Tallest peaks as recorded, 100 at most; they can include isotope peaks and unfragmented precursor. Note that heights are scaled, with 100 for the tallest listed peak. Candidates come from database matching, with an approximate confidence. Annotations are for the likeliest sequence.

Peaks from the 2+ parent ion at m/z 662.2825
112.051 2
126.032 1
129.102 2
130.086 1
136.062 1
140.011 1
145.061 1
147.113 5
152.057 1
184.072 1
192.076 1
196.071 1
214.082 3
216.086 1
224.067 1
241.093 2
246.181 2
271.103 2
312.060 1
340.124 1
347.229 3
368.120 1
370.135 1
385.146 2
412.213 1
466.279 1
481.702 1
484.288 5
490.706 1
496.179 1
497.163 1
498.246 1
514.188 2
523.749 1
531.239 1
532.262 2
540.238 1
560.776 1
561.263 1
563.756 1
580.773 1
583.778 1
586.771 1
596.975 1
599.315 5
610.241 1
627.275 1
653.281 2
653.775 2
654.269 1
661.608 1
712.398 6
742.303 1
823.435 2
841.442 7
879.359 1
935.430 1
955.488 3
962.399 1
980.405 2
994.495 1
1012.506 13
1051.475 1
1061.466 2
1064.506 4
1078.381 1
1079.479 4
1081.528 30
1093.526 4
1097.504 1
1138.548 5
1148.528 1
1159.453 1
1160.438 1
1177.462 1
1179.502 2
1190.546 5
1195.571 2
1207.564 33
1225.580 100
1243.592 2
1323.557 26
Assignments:
m/z 129.102: y1-H2O
m/z 130.086: y1-NH3
m/z 145.061: b2
m/z 147.113: y1
m/z 214.082: b3-H3PO4
m/z 246.181: y2
m/z 271.103: b4-H3PO4
m/z 312.060: b3
m/z 347.229: y3
m/z 385.146: b5-H3PO4
m/z 466.279: y4-H2O
m/z 484.288: y4
m/z 490.706: b10-H3PO4^2
m/z 498.246: y9-NH3^2
m/z 514.188: b6-H3PO4
m/z 540.238: b11-H3PO4^2
m/z 599.315: y5
m/z 627.275: b7-H3PO4
m/z 653.281: parent-H2O^2
m/z 712.398: y6
m/z 742.303: b8-H3PO4
m/z 823.435: y7-H2O
m/z 841.442: y7
m/z 879.359: b9-H3PO4
m/z 955.488: y8
m/z 980.405: b10-H3PO4
m/z 994.495: y9-H2O
m/z 1012.506: y9
m/z 1078.381: b10
m/z 1079.479: b11-H3PO4
m/z 1081.528: y10-H3PO4
m/z 1138.548: y11-H3PO4
m/z 1159.453: b11-H2O
m/z 1177.462: b11
m/z 1179.502: y10
m/z 1323.557: parent
Peptide matches:
#1 SGS(ph)GNELDHTVK - 90%
#2 S(ph)GSGNELDHTVK - 5%
Molecular formula: C50H83N16O24P; Precursor error: +0.1 ppm; Backbone bonds with an ion: 10 of 11; Measured neutral mass: 1322.550 Da; Residues the ladder does not order: S1-G2

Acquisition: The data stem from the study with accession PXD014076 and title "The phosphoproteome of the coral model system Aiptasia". The sample originates from Exaiptasia diaphana. Sample details: material: whole anemones; extract: TiO2 phosphopeptide enrichment after high pH fractionation. Digestion enzyme: trypsin. Where isotope peaks gave a fragment's charge, it was converted to its singly charged m/z.